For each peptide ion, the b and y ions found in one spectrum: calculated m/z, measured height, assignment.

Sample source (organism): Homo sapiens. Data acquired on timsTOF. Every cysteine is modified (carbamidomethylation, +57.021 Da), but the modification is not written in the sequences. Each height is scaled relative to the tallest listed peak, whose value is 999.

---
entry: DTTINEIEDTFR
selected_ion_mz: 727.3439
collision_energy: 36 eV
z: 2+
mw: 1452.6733
masses: [217.082,318.130,322.187,423.235,431.214,538.262,545.257,667.305,674.299,780.389,787.383,909.431,916.426,1023.474,1132.500,1136.558,1237.606,1279.569]
heights: [259,144,235,153,217,414,250,654,186,999,155,614,115,580,148,348,162,77]
ann: ["b2","b3","y2","y3","b4","y4","b5","y5","b6","y6","b7","y7","b8","y8","b10","y9","y10","b11"]

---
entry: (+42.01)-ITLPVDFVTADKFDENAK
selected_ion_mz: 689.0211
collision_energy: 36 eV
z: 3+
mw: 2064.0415
masses: [257.150,362.169,370.234,426.217,461.235,467.286,483.730,519.249,569.772,576.262,619.307,681.382,692.841,723.331,745.401,750.354,799.888,848.415,851.426,904.957,924.457,927.519,955.481,966.453,1037.490,1138.537,1237.606,1384.674,1499.701,1598.770]
heights: [600,409,424,606,171,352,632,725,518,254,989,305,528,745,150,409,347,942,507,725,368,626,999,419,378,399,989,171,326,326]
ann: ["b2","y6(2+)","b3","y7(2+)","y4","b4","y8(2+)","y9(2+)","y10(2+)","y5","y11(2+)","b6","y12(2+)","y6","b13(2+)","y13(2+)","y14(2+)","y15(2+)","y7","y16(2+)","b16(2+)","b8","y17(2+)","y8","y9","y10","y11","y12","y13","y14"]

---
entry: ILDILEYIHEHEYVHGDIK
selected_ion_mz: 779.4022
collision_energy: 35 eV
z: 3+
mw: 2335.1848
masses: [342.202,455.286,568.370,569.304,668.373,820.397,831.436,860.476,884.451,884.918,941.460,960.479,981.491,998.002,1039.005,1055.516,1095.547,1112.058]
heights: [659,536,312,112,234,999,407,206,257,553,759,324,357,441,441,396,335,497]
ann: ["b3","b4","b5","y5","y6","y13(2+)","y7","b7","b14(2+)","y14(2+)","y15(2+)","y8","b16(2+)","y16(2+)","b17(2+)","y17(2+)","b18(2+)","y18(2+)"]

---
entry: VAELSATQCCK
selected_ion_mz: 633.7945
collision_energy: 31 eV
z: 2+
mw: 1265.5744
masses: [300.155,307.143,413.239,467.174,500.271,571.309,595.233,696.280,767.317,800.415,854.349,967.434,1096.476,1120.476,1167.513]
heights: [431,203,209,437,228,244,228,293,662,253,999,768,553,144,234]
ann: ["b3","y2","b4","y3","b5","b6","y4","y5","y6","b8","y7","y8","y9","b10","y10"]

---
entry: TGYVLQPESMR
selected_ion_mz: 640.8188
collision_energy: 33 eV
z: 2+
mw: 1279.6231
masses: [322.140,393.191,421.208,522.234,534.292,619.287,662.351,747.345,860.429,959.498,1122.561,1179.583]
heights: [263,156,296,238,286,999,258,671,90,183,65,69]
ann: ["b3","y3","b4","y4","b5","y5","b6","y6","y7","y8","y9","y10"]

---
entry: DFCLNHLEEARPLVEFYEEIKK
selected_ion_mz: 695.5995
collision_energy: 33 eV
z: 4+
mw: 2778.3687
masses: [263.103,275.208,388.292,394.163,405.224,423.133,478.758,517.334,536.217,543.279,592.814,646.377,693.317,787.319,798.385,809.440,811.451,847.920,875.972,900.403,912.441,940.494,956.509,985.975,997.036,1029.446,1065.565,1067.507,1085.551,1122.587,1184.620,1196.549,1253.091]
heights: [314,261,267,177,551,194,334,394,250,461,364,608,478,194,448,755,130,224,224,154,999,271,250,174,244,241,217,160,214,197,281,234,237]
ann: ["b2","y2","y3","b6(2+)","y6(2+)","b3","y7(2+)","y4","b4","y8(2+)","y9(2+)","y5","b11(2+)","b6","b13(2+)","y6","y13(2+)","b14(2+)","y14(2+)","b7","b15(2+)","y15(2+)","y7","b16(2+)","y16(2+)","b8","y17(2+)","b17(2+)","y8","y18(2+)","y9","b19(2+)","b20(2+)"]

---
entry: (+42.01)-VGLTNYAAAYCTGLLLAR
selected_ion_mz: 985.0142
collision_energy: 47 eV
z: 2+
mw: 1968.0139
masses: [472.324,527.282,690.346,743.477,761.383,832.420,903.457,903.508,1066.571,1137.609,1208.646,1279.683,1384.620,1442.746]
heights: [376,675,444,359,427,521,333,999,478,495,333,640,675,512]
ann: ["y4","b5","b6","y7","b7","b8","b9","y8","y9","y10","y11","y12","b13","y13"]